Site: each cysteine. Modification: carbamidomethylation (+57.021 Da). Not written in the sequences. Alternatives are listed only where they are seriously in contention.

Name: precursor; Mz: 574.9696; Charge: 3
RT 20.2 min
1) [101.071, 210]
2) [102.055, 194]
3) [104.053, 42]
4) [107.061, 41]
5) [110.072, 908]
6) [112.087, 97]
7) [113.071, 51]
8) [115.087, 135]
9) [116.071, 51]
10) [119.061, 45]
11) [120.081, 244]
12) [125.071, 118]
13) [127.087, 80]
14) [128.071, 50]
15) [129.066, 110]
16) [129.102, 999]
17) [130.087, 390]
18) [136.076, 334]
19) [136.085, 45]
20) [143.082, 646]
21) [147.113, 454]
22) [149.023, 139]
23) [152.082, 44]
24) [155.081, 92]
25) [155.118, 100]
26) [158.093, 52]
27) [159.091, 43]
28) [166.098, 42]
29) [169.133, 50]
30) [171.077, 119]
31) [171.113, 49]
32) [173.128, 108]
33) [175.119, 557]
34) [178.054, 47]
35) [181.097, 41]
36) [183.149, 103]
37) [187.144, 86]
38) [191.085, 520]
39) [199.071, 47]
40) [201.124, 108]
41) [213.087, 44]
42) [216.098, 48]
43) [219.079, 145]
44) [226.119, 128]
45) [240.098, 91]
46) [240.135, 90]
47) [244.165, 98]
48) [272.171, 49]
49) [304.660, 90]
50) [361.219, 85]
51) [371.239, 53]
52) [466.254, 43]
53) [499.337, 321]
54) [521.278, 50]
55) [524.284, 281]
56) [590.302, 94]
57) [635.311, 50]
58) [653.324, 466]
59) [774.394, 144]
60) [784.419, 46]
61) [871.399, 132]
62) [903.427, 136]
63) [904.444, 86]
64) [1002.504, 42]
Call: (+26)-KASAHSIVECDPVRK, probability 80%
Precursor neutral mass: 1721.887 Da
Assigned peaks: 129.102 (y1-H2O) | 110.072 (imm H) | 147.113 (y1) | 130.087 (y1-NH3) | 499.337 (y4) | 102.055 (imm E) | 774.394 (y6) | 903.427 (y7) | 155.118 (b1) | 112.087 (imm R-NH3) | 590.302 (b6-H2O) | 304.660 (b6^2) | 521.278 (b5) | 466.254 (b9-H2O^2) | 1002.504 (y8)

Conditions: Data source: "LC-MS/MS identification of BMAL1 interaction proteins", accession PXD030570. The sample derives from Homo sapiens. Cleaved with trypsin. Instrument used: Q Exactive. Fragmentation used: HCD.